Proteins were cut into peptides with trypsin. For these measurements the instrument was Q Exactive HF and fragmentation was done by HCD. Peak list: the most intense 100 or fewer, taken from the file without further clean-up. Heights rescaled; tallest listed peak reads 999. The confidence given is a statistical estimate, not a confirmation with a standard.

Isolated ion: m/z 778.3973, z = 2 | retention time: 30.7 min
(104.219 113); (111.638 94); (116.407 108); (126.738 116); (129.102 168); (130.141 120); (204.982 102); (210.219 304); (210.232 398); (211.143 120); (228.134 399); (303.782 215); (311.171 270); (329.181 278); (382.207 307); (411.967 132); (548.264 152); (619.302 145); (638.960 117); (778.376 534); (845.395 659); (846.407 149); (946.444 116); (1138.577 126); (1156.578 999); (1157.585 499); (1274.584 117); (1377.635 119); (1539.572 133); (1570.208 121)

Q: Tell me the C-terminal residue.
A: Lysine [K].

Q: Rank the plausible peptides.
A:
#1 INTAPLTPEAAQDSK 99%

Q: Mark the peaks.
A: 129.102 y1-H2O | 211.143 internal-PL | 228.134 b2 | 311.171 b3-H2O | 329.181 b3 | 382.207 b4-H2O | 548.264 y5 | 619.302 y6 | 845.395 y8 | 946.444 y9 | 1138.577 y11-H2O | 1156.578 y11 | 1157.585 y11 isotope

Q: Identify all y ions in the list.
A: y5, y6, y8, y9 and y11.